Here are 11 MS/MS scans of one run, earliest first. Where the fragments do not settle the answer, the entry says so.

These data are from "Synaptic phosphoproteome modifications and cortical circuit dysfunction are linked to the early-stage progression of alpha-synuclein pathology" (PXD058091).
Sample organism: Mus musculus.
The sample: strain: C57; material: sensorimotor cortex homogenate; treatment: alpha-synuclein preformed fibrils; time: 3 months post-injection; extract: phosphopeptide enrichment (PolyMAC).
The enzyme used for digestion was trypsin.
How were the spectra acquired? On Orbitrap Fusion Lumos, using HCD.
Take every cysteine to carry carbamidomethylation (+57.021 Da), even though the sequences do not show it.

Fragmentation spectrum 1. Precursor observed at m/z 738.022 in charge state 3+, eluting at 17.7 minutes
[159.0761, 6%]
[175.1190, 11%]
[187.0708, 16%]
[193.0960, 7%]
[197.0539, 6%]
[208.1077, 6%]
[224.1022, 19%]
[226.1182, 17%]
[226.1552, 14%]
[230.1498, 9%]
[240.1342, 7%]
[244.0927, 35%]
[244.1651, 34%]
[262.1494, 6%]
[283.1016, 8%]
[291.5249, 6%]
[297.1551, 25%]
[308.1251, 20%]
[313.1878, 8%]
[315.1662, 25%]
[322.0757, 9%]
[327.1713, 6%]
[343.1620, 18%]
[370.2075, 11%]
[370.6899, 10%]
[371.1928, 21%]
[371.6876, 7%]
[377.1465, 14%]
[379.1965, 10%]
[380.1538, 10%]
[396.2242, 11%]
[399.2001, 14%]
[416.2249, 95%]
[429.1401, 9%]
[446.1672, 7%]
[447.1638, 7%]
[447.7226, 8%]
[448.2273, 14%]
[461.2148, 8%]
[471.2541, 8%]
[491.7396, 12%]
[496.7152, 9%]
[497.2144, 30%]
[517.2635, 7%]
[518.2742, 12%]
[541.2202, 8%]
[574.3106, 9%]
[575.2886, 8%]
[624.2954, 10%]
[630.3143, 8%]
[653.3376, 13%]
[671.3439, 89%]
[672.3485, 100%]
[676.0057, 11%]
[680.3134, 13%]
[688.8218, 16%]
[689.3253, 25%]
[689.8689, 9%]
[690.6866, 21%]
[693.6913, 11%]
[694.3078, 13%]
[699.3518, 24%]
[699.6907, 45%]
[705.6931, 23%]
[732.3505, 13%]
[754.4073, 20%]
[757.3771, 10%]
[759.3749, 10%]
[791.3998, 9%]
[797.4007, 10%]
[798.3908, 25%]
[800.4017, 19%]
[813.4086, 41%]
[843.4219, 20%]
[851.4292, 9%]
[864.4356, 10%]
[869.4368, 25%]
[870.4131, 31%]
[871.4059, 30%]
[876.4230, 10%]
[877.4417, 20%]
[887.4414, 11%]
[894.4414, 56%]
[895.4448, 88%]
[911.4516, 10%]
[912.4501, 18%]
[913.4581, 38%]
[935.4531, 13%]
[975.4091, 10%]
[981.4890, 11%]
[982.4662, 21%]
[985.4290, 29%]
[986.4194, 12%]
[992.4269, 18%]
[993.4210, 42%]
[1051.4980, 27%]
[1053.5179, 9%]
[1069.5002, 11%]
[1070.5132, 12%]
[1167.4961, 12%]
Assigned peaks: -
Rank 1: no peptide assigned

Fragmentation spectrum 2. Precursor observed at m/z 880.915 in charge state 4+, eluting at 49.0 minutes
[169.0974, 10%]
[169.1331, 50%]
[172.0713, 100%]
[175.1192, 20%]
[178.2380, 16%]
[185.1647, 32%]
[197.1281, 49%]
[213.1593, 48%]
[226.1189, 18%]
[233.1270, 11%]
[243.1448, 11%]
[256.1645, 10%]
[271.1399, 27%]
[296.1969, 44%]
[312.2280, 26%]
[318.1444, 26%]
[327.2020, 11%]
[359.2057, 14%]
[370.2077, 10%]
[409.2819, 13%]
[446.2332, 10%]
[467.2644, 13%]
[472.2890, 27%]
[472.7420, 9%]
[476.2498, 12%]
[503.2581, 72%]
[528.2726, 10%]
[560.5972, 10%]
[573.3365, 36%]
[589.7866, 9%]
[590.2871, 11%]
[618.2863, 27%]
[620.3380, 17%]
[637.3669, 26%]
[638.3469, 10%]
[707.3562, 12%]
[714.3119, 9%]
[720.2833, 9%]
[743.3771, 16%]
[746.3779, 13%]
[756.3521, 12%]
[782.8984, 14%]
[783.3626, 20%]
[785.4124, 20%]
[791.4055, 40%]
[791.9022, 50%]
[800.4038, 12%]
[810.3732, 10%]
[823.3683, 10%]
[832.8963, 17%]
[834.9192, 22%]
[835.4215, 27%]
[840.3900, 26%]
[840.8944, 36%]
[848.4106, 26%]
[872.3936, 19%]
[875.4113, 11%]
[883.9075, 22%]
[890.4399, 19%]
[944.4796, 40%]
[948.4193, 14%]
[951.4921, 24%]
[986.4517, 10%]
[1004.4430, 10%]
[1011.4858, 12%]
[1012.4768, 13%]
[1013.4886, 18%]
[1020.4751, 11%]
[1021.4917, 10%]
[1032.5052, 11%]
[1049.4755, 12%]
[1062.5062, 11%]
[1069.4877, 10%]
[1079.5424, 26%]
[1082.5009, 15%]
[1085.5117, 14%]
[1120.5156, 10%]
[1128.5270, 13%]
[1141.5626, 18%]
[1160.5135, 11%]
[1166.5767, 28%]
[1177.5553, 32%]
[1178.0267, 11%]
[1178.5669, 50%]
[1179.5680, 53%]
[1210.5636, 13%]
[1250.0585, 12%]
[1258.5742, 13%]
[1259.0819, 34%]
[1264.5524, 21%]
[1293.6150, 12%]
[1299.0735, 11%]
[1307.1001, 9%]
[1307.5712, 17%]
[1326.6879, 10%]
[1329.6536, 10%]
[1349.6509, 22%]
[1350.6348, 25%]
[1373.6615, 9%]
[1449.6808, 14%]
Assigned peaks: -
Rank 1: no reliable match

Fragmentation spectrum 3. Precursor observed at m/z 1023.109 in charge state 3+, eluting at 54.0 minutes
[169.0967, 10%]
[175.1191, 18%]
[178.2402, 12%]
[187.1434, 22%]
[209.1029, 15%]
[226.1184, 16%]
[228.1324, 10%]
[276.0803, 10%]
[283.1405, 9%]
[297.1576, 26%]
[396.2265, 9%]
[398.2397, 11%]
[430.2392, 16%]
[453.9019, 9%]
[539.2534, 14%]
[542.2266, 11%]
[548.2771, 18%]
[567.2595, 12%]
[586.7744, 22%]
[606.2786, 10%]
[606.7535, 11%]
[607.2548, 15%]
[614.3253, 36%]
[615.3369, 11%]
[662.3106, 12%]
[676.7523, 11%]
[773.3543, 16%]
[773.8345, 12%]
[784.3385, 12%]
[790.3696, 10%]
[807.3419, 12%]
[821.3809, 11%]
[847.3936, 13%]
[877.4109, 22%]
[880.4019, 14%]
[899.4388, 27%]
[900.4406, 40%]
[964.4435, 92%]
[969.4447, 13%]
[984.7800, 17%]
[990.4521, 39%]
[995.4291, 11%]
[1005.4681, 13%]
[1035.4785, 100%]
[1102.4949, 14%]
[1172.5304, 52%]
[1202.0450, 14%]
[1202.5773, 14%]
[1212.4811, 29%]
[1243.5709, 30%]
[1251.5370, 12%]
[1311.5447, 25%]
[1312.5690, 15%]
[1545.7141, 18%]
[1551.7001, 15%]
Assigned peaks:
ion	m/z
y1 +R	175.1191
y6	548.2771
y7 +N	662.3106
y8 +Q	790.3696
y9 +S	877.4109
y10 +S	964.4435
y11 +A	1035.4785
y12 +H	1172.5304
y12^2	586.7744
y13 +A	1243.5709
y16 +NST	1545.7141
y16^2	773.3543
y17-NH3^2	821.3809
y25-H2O^2	1202.0450
b4-H3PO4	297.1576
b10-H3PO4	807.3419
b12-H3PO4^2	542.2266
b13-H3PO4	1212.4811
b13-H3PO4^2	606.7535
b14-H3PO4	1311.5447
b25-H2O^2	1251.5370
p-H3PO4^3	990.4521
int AH	209.1029
int LN	228.1324
b13-H3PO4^2+i	607.2548
Rank 1: VGGT[Phospho]N[Deamidated]HGGGSFEEVLNSTAHASSQNASAGSR, 85%
Intensity explained: 59%
Residues whose order the peaks leave open: V1-L15, N16-T18, A26-S30

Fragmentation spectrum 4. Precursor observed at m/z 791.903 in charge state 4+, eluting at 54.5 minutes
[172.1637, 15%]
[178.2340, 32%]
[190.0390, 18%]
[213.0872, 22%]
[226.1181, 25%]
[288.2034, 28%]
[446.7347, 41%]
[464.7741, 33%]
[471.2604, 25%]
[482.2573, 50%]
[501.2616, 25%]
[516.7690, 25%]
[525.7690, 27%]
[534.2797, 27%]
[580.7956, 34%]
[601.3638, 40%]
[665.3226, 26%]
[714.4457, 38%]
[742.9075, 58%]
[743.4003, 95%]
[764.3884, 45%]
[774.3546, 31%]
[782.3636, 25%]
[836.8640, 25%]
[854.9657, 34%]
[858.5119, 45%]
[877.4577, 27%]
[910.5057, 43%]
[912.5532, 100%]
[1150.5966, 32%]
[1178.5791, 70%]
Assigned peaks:
ion	m/z
y2 +LR	288.2034
y5 +LAE	601.3638
y6 +L	714.4457
y8 +PT	912.5532
y15^2	854.9657
b7^2	446.7347
b8^2 +A	482.2573
b9^2 +S	525.7690
b10 +Q	1178.5791
y4-NH3	471.2604
b9-H2O^2	516.7690
b10-H2O^2	580.7956
a10	1150.5966
int N[Deamidated]P	213.0872
int QP	226.1181
Rank 1: LRVEHEQASQPT[Phospho]PEKAQQN[Deamidated]PTLLAELR, 40% / LRVEHEQASQPT[Phospho]PEKAQQNPTLLAELR at M+1, 30% / LRVEHEQASQPT[Phospho]PEKAQ[Deamidated]QNPTLLAELR, 10% / LRVEHEQASQPT[Phospho]PEKAQQ[Deamidated]NPTLLAELR, 10%
Deamidation and a 13C precursor both add about 1 Da.

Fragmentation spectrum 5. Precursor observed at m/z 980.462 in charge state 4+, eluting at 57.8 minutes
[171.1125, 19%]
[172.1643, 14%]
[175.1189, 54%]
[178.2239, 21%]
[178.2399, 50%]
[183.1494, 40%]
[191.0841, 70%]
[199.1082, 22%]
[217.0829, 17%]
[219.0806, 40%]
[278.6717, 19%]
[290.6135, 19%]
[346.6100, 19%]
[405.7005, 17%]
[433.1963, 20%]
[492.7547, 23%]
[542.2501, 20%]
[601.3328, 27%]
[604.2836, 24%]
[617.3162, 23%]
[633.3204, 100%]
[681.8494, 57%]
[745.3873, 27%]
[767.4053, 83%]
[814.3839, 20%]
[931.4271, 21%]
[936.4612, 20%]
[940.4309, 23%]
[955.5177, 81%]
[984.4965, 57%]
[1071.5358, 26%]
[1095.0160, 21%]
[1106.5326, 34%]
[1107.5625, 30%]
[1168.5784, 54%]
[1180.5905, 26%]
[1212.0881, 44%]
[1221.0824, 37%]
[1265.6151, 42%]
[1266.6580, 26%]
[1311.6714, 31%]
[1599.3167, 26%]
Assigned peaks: -
Rank 1: unassigned

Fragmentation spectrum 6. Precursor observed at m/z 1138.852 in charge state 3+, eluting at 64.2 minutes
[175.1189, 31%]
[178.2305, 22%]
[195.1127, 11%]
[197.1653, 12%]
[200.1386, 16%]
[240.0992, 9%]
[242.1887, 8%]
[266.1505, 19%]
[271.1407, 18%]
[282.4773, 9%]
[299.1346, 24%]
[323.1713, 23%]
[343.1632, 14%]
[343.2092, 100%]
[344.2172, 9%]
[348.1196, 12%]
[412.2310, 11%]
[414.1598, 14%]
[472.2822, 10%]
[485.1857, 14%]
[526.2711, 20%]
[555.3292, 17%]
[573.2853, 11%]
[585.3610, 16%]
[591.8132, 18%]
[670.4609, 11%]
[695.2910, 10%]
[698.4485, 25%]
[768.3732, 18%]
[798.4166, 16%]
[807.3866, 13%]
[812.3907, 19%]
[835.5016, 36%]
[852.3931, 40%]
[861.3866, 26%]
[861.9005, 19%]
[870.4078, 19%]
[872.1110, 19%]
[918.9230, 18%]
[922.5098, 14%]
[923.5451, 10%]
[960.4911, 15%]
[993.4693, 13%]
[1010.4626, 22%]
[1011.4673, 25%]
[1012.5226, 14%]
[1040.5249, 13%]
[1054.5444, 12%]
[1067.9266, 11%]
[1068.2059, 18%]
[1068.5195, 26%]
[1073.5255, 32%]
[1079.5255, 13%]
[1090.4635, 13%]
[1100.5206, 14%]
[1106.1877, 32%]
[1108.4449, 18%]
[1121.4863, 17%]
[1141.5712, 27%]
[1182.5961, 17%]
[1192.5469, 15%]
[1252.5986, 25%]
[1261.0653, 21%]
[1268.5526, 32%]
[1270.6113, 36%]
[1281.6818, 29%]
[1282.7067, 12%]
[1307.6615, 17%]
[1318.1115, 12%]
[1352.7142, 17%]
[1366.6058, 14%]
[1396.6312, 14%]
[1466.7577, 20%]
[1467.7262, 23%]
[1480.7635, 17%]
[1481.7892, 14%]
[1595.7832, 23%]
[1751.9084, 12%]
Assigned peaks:
ion	m/z
y1 +R	175.1189
y3 +PA	343.2092
y7	695.2910
b2 +KL	242.1887
b4 +ET	472.2822
b5 +L	585.3610
b6 +L	698.4485
b7 +H	835.5016
b10 +SME	1182.5961
b10^2	591.8132
b11 +V	1281.6818
b12 +A	1352.7142
b13 +Q	1480.7635
b14 +N[Deamidated]	1595.7832
b14^2	798.4166
b16 +GV	1751.9084
b19^2 +AKE	1040.5249
b23^2	1252.5986
y4-H3PO4	412.2310
y6-H3PO4	526.2711
y10-H3PO4	870.4078
y12-H3PO4	1108.4449
y18-H3PO4^2	861.3866
y27-H3PO4^2	1366.6058
p-H3PO4^3	1106.1877
int N[Deamidated]GVA	343.1632
int SME	348.1196
Rank 1: KLETLLHSMEVAQN[Deamidated]GVAKEEGT[Phospho]GESAGGS[Phospho]PAR, 85%
Intensity explained: 40%
Residues whose order the peaks leave open: K1-L2, E3-T4, S8-E10, G15-V16, A17-E19, E20-G23, E24-S25, A26-S29, P30-A31

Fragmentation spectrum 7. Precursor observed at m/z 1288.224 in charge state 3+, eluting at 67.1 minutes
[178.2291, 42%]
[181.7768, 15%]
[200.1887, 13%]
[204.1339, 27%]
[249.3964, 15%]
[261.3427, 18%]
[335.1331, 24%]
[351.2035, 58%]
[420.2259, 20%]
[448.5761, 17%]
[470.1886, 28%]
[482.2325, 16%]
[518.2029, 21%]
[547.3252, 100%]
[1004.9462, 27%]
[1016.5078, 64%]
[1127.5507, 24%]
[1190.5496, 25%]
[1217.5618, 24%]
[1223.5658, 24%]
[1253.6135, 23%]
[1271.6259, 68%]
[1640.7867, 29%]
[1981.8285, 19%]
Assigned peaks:
ion	m/z
y2 +GK	204.1339
y3 +F	351.2035
y5 +PV	547.3252
y9	1016.5078
y12 +PGT	1271.6259
y16	1640.7867
y12-H2O	1253.6135
b17-NH3	1981.8285
int PDEQ	470.1886
Rank 1: EGS[Phospho]PLKEESLAREDS[Phospho]PLGS[Phospho]PGSQPGTPDEQPVFGK, 30% / EGS[Phospho]PLKEES[Phospho]LAREDS[Phospho]PLGSPGSQPGTPDEQPVFGK, 10% / EGSPLKEES[Phospho]LAREDS[Phospho]PLGS[Phospho]PGSQPGTPDEQPVFGK, 5% / EGS[Phospho]PLKEES[Phospho]LAREDSPLGS[Phospho]PGSQPGTPDEQPVFGK, 5%
The peaks do not settle the modification site.

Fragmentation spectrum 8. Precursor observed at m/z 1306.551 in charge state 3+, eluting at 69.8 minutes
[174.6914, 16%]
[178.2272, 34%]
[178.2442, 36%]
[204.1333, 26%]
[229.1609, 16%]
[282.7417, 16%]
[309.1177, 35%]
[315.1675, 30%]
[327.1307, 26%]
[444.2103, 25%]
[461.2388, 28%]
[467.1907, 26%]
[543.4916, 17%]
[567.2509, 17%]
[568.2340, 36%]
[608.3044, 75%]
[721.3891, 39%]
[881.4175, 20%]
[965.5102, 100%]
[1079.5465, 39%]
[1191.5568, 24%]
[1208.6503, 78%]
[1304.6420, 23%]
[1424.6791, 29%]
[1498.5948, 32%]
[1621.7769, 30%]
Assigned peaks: -
Rank 1: no peptide assigned

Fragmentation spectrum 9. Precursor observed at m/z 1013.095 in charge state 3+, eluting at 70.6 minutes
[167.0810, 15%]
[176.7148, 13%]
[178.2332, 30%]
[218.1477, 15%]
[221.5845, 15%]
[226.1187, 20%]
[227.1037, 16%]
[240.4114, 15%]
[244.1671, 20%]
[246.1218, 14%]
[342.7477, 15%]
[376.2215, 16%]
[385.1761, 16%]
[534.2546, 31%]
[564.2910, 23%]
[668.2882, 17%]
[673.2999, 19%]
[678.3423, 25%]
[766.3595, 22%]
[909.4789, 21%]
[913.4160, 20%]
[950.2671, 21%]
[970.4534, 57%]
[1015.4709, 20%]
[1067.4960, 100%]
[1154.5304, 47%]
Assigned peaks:
ion	m/z
y2 +AK	218.1477
y4 +SA	376.2215
y6 +ST	564.2910
y8 +SD	766.3595
y9 +F	913.4160
y10 +G	970.4534
y11 +P	1067.4960
y11^2	534.2546
y12 +S	1154.5304
b4-H3PO4	385.1761
Rank 1: SDIS[Phospho]PLT[Phospho]PRESS[Phospho]PLYSPGFSDSTSAAK, 50% / SDIS[Phospho]PLT[Phospho]PRES[Phospho]SPLYSPGFSDSTSAAK, 10% / S[Phospho]DISPLT[Phospho]PRESS[Phospho]PLYSPGFSDSTSAAK, 5% / S[Phospho]DIS[Phospho]PLTPRESS[Phospho]PLYSPGFSDSTSAAK, 5%
The peaks do not settle the modification site.

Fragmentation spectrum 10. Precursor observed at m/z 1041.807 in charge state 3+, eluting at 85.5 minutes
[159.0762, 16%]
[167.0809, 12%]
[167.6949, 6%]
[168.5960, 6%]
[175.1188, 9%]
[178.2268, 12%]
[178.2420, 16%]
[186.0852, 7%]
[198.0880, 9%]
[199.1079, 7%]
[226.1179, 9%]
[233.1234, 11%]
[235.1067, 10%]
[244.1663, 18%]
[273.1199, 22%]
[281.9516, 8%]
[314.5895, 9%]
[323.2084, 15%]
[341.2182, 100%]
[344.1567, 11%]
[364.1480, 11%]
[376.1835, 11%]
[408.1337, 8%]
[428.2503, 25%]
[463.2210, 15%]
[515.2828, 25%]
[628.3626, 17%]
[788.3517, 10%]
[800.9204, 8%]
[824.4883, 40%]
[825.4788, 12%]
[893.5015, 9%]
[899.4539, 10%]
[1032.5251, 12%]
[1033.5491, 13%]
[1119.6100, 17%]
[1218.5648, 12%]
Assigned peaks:
ion	m/z
y2 +PK	244.1663
y3 +P	341.2182
y4 +S	428.2503
y5 +S	515.2828
y6 +L	628.3626
y8 +PV	824.4883
b2 +AS	159.0762
b4 +GQ	344.1567
y3-H2O	323.2084
y9-H3PO4	893.5015
y11-H3PO4	1119.6100
b3-H2O	198.0880
b8-H2O	788.3517
int GQ	186.0852
int SF	235.1067
int SGQ	273.1199
int SFE	364.1480
int FEV	376.1835
int SFEV	463.2210
Rank 1: ASGQSFEVILKS[Phospho]PSDLS[Phospho]PES[Phospho]PVLSSPPK, 50% / ASGQS[Phospho]FEVILKSPSDLS[Phospho]PES[Phospho]PVLSSPPK, 10% / ASGQSFEVILKSPS[Phospho]DLS[Phospho]PES[Phospho]PVLSSPPK, 10% / ASGQSFEVILKS[Phospho]PS[Phospho]DLSPES[Phospho]PVLSSPPK, 5%
The peaks do not settle the modification site.

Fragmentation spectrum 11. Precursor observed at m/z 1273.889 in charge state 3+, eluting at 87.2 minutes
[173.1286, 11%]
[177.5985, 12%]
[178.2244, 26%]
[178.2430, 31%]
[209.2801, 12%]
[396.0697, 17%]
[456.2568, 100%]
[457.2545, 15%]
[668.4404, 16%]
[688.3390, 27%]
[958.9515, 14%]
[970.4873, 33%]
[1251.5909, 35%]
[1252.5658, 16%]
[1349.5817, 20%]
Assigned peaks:
ion	m/z
y4	456.2568
y6 +TM	688.3390
y9 +PGQ	970.4873
y12 +PDS[Phospho]	1349.5817
y12-H3PO4	1251.5909
a2	173.1286
Rank 1: SIASSVQSEPCSGMVSGIIS[Phospho]PSDLPDS[Phospho]PGQTMPPSR at M+1, 20% / SIAS[Phospho]SVQSEPCSGMVSGIISPSDLPDS[Phospho]PGQTMPPSR at M+1, 5% / SIASS[Phospho]VQSEPCSGMVSGIISPSDLPDS[Phospho]PGQTMPPSR at M+1, 5% / S[Phospho]IASSVQSEPCSGMVSGIISPSDLPDS[Phospho]PGQTMPPSR at M+1, 5%
The peaks do not settle the modification site.